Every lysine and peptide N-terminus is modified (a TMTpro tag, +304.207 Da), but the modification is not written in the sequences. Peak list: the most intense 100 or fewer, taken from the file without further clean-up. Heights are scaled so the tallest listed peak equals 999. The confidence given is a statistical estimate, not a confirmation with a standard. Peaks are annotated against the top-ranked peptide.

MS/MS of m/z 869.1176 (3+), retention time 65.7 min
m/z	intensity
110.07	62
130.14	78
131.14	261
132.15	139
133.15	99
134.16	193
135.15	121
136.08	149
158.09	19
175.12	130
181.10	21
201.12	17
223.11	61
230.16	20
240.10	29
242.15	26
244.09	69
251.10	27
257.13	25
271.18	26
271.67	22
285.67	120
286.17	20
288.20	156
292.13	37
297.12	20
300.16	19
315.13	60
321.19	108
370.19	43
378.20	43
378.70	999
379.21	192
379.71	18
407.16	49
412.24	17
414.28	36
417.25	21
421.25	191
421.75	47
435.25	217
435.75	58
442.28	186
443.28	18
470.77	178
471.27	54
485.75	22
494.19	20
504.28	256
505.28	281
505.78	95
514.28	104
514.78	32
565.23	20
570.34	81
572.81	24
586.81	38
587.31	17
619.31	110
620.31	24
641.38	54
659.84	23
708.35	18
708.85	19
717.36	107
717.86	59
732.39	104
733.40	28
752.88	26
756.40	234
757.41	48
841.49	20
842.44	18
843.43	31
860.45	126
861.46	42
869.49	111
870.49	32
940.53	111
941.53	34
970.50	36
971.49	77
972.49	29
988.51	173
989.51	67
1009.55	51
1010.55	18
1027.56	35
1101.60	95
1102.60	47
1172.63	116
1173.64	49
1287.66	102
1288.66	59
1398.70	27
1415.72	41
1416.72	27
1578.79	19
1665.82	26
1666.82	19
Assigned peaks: 175.12 (y1); 288.20 (y2); 417.25 (y3); 504.28 (y4); 619.31 (y5); 732.39 (y6); 860.45 (y7); 988.51 (y8); 1101.60 (y9); 1172.63 (y10); 1287.66 (y11); 1415.72 (y12); 1578.79 (y13); 1665.82 (y14); 442.28 (b1); 570.34 (b2); 285.67 (b2^2); 641.38 (b3); 321.19 (b3^2); 756.40 (b4); 378.70 (b4^2); 435.25 (b5^2); 940.53 (b6); 470.77 (b6^2); 1027.56 (b7); 514.28 (b7^2); 659.84 (b9^2); 717.36 (b10^2); 752.88 (b11^2); 158.09 (y1-NH3); 271.18 (y2-NH3); 842.44 (y7-H2O); 843.43 (y7-NH3); 970.50 (y8-H2O); 971.49 (y8-NH3); 485.75 (y8-H2O^2); 1398.70 (y12-NH3); 370.19 (b4-NH3^2); 1009.55 (b7-H2O); 505.28 (b7-H2O^2); 708.85 (b10-NH3^2); 414.28 (a1); 223.11 (int(SY-CO)); 242.15 (int(IQ)); 244.09 (int(QD)); 251.10 (int(SY)); 257.13 (int(QQ)); 292.13 (int(YQ)); 300.16 (int(ADI)); 315.13 (int(QAD)); 407.16 (int(YQD)); 494.19 (int(SYQD)); 110.07 (H immonium); 136.08 (Y immonium); 130.14 (reporter ion); 131.14 (reporter ion); 132.15 (reporter ion); 133.15 (reporter ion); 134.16 (reporter ion); 135.15 (reporter ion); 286.17 (b2^2 M+1); 379.21 (b4^2 M+1); 379.71 (b4^2 M+2); 435.75 (b5^2 M+1); 443.28 (b1 M+1); 471.27 (b6^2 M+1); 505.78 (b7-H2O^2 M+1); 514.78 (b7^2 M+1); 620.31 (y5 M+1); 717.86 (b10^2 M+1); 733.40 (y6 M+1); 757.41 (b4 M+1); 861.46 (y7 M+1); 941.53 (b6 M+1); 972.49 (y8-NH3 M+1); 989.51 (y8 M+1); 1010.55 (b7-H2O M+1); 1102.60 (y9 M+1); 1173.64 (y10 M+1); 1288.66 (y11 M+1); 1416.72 (y12 M+1); 1666.82 (y14 M+1)
Best match: HQADIASYQDAIQQLDSELR (confidence 0.99)
Modified residues: only the fixed ones | Calculated monoisotopic mass: 2604.3104 Da | Mass error: +7.9 ppm | Intensity explained: 91% | Bonds covered: 19 of 19 | Protein match: Neurofilament heavy polypeptide (Nefh, P19246) | Stretches of unproven order: none

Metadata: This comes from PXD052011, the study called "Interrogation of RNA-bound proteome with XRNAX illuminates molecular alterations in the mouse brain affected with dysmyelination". Sample: Mus musculus. The study used XRNAX RNA-protein interactome capture after UV crosslinking of mouse brain homogenates to profile RNA-bound proteins in dysmyelinated (shiverer) brain compared with wild type, alongside whole brain proteomics. Homogenization by cryo-pulverization or Dounce homogenization was also compared. Samples were TMT-multiplexed, so each run holds several conditions. Trizol phase separation; XRNAX interphase extraction after 254 nm UV crosslinking, silica purification, RNase A; trypsin digestion, on-column TMT labelling, high-pH fractionation; nano-LC PepMap C18, Q Exactive HF-X, HCD, data-dependent acquisition. Sample details: material: whole brain. Digestion protease: trypsin. Acquisition: HCD on Q Exactive HF-X.